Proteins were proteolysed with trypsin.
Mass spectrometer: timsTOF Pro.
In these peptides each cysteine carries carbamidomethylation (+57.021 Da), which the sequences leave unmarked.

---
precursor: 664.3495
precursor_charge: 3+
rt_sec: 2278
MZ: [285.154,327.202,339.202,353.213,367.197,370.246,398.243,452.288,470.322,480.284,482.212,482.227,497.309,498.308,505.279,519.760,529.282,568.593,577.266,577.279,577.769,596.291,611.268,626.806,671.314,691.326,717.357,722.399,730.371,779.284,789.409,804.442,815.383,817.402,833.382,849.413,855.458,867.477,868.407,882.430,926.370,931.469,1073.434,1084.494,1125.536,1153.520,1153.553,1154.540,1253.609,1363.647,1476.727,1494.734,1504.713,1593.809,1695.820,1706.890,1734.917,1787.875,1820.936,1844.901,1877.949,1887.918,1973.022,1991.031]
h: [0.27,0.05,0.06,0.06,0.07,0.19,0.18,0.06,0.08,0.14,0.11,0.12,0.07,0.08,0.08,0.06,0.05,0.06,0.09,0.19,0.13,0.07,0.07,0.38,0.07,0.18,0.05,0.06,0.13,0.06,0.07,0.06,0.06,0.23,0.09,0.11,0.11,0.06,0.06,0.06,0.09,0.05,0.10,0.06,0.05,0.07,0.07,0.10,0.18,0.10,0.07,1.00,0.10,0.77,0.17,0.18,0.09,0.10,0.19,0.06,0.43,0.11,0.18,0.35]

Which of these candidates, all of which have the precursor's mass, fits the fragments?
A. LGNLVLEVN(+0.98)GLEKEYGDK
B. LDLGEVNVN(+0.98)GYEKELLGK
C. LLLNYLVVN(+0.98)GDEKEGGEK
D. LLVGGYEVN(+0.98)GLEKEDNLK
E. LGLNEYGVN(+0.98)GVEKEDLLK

A - LGNLVLEVN(+0.98)GLEKEYGDK. In terms of matched b and y ions, the counts are 17 for A, 3 for B, 2 for C, 2 for D and 5 for E.

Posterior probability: 99%
Fragment matches: 482.227 = y4+; 611.268 = y5+; 868.407 = y7+; 519.760 = y9++; 1153.553 = y10+; 577.266 = y10++; 626.806 = y11++; 691.326 = y12++; 1494.734 = y13+; 1593.809 = y14+; 1706.890 = y15+; 1820.936 = y16+; 1877.949 = y17+; 285.154 = b3+; 398.243 = b4+; 497.309 = b5+; 1844.901 = b17+; 1363.647 = y12-H2O+; 1476.727 = y13-H2O+; 480.284 = b5-NH3+; 722.399 = b7-NH3+; 370.246 = a4+; 1991.031 = parent+; 327.202 = int. NLV